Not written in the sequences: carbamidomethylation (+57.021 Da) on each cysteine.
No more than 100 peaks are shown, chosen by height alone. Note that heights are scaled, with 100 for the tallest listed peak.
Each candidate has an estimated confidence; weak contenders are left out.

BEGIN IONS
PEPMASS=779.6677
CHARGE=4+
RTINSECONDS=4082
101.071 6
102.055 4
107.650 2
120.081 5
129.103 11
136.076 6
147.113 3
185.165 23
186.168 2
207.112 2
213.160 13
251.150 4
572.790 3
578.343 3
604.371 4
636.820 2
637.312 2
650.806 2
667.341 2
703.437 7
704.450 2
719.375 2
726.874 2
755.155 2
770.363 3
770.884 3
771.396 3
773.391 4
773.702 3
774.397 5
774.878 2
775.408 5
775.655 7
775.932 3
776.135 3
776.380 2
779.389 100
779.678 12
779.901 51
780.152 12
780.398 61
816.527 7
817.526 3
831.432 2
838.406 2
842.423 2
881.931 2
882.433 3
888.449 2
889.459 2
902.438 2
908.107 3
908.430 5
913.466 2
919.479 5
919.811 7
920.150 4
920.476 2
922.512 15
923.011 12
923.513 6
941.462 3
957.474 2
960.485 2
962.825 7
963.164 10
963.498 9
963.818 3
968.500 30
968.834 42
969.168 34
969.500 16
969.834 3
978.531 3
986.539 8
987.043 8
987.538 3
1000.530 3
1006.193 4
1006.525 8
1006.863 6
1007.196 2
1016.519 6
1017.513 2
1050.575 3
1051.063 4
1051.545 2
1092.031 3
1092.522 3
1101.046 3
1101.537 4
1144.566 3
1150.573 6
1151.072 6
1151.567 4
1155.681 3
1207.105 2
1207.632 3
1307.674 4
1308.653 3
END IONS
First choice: VLFGREEGQQQGEERLQESVIVEISKK - 99%
Modifications: none
Calculated monoisotopic mass: 3114.6309 Da
Precursor mass error: +3.4 ppm
Explained intensity: 48%
Order taken from the database: G4-E6, G12-S19, E23-K26
Peak annotations: 968.834 is y25(3+) 13C, 969.168 is y25(3+) 13C2, 968.500 is y25(3+), 185.165 is a2, 969.500 is y25(3+) 13C3, 922.512 is y16(2+), 213.160 is b2, 923.011 is y16(2+) 13C, 129.103 is y1-18, 987.043 is y17(2+) 13C, 986.539 is y17(2+), 1006.525 is y26(3+) 13C, 703.437 is y6, 775.655 is prec-17(4+) 13C, 919.811 is y24(3+) 13C, 816.527 is y7, 1151.072 is b20(2+) 13C, 1150.573 is b20(2+), 1006.863 is y26(3+) 13C2, 923.513 is y16(2+) 13C2, 1016.519 is b9, 101.071 is immonium Q, 120.081 is immonium F, 919.479 is y24(3+), 775.408 is prec-17(4+), 1151.567 is b20(2+) 13C2, 1006.193 is y26(3+), 102.055 is immonium E, 604.371 is y5, 920.150 is y24(3+) 13C2, 1050.575 is y18(2+), 1207.632 is y21(2+), 1092.031 is b19-18(2+), 987.538 is y17(2+) 13C2, 817.526 is y7 13C, 572.790 is b10(2+), 1101.046 is b19(2+), 147.113 is y1, 1144.566 is b10, 1007.196 is y26(3+) 13C3, 1207.105 is b21(2+), 636.820 is b11(2+), 186.168 is a2 13C, 888.449 is b8, 831.432 is b7, 889.459 is b8 13C

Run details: Sample details: material: tempeh; extract: SDS lysate, S-Trap tryptic peptides. Enzyme: trypsin. These are HCD spectra acquired on Orbitrap Exploris 480.